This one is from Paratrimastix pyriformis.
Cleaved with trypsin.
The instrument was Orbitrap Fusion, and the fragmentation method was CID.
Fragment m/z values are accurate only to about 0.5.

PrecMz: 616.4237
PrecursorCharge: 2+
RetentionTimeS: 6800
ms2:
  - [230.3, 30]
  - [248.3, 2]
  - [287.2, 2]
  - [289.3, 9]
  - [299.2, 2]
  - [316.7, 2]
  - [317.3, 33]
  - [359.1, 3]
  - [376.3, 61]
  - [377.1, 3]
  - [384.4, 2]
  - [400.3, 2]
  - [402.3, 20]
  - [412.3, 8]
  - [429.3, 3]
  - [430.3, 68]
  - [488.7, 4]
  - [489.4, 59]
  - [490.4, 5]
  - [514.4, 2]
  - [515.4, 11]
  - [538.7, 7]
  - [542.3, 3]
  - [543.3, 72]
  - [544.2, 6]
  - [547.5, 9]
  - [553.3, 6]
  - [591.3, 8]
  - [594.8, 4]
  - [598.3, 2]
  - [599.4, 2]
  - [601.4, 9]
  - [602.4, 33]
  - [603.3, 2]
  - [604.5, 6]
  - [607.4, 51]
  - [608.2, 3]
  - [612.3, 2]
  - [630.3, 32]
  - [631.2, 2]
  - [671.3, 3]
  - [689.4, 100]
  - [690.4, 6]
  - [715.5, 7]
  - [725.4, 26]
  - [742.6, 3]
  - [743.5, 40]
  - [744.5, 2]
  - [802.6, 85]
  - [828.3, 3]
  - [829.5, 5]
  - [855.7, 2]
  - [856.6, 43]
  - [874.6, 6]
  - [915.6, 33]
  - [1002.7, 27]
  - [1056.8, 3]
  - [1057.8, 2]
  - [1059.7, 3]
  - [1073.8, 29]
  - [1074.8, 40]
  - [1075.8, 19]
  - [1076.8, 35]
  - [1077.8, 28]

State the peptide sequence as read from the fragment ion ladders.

The precursor m/z of 616.4237 at charge 2+ translates to a neutral mass of 1230.833 Da.

The y ions, taken from the C-terminus, build up from water plus a proton (19.018):
y1 376.3: +357.3 = K(+229.16)
y2 489.4: +113.1 = L/I
y3 602.4: +113.0 = L/I
y4 689.4: +87.0 = S
y5 802.6: +113.2 = L/I
y6 915.6: +113.0 = L/I
Going from the last y ion to the whole peptide (MH+): 316.2 = S with the terminal +229.16

b ladder, read from the N-terminal end, beginning with a proton (1.007):
b1 317.3: +316.3 = S with the terminal +229.16
b2 430.3: +113.0 = L/I
b3 543.3: +113.0 = L/I
b4 630.3: +87.0 = S
b5 743.5: +113.2 = L/I
b6 856.6: +113.1 = L/I
What remains between the final b ion and the whole peptide (MH+, less water)? 357.2 = K(+229.16)

The match is the peptide [TMT6plex]-SIISIIK[TMT6plex]. Its calculated mass is 1230.832 Da. The mass differences alone cannot distinguish L from I.

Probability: 99%
Fragment assignments:
376.3,y1+
489.4,y2+
602.4,y3+
689.4,y4+
802.6,y5+
915.6,y6+
317.3,b1+
430.3,b2+
543.3,b3+
630.3,b4+
743.5,b5+
856.6,b6+
412.3,b2-H2O+
612.3,b4-H2O+
725.4,b5-H2O+
289.3,a1+
402.3,a2+
515.4,a3+
715.5,a5+
607.4,p-H2O++
377.1,y1+ M+1
490.4,y2+ M+1
544.2,b3+ M+1
603.3,y3+ M+1
631.2,b4+ M+1
690.4,y4+ M+1
744.5,b5+ M+1